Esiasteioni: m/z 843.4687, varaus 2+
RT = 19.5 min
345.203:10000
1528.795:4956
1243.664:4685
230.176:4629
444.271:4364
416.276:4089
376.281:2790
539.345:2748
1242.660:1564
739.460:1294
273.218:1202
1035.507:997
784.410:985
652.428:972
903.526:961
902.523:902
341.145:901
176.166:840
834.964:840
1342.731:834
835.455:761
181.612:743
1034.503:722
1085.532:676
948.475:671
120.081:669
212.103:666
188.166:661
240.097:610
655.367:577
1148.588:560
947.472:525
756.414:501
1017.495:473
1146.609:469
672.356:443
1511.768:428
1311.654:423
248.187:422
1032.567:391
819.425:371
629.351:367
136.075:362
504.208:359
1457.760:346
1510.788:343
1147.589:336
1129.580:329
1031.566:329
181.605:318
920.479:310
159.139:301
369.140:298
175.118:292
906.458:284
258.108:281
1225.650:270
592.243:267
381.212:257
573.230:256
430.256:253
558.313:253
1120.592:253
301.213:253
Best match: (+229.16)-DVPNEYSIYK(+229.16), 0.99
Chemical formula: C72[13C]8H122N14[15N]2O23; Calculated mass: 1684.9078 Da; Share of listed intensity explained: 54%; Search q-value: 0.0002; Organism: Escherichia coli; Residues whose order the peaks leave open: P3-N4
Fragment assignments: 136.075: imm. Y; 212.103: PN internal; 345.203: b1+; 376.281: y1+; 416.276: a2+; 444.271: b2+; 504.208: PNEY internal; 539.345: y2+; 652.428: y3+; 655.367: b4+; 739.460: y4+; 756.414: a5+; 784.410: b5+; 834.964: p-NH3++; 902.523: y5+; 903.526: y5+ 13C; 947.472: b6+; 1017.495: b7-NH3+; 1031.566: y6+; 1032.567: y6+ 13C; 1034.503: b7+; 1129.580: b8-H2O+; 1147.589: b8+; 1225.650: y8-NH3+; 1242.660: y8+

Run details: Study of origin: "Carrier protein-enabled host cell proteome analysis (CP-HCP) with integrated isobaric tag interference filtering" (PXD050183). The sample was taken from Escherichia coli. The study tests how a high-abundance recombinant protein (BSA) interferes with quantification of E. coli host cell proteins in TMT-multiplexed carrier-proteome experiments. It compares MS2 and MS3 (SPS with real-time search) acquisition methods and introduces an interference detection channel to flag co-isolation and co-fragmentation. Conditions of this sample: strain: DH5-alpha; material: cell lysate digest; medium: LB broth. Peptides were produced with trypsin as the protease. Peptides were fragmented with HCD and the spectra were recorded on Orbitrap Fusion.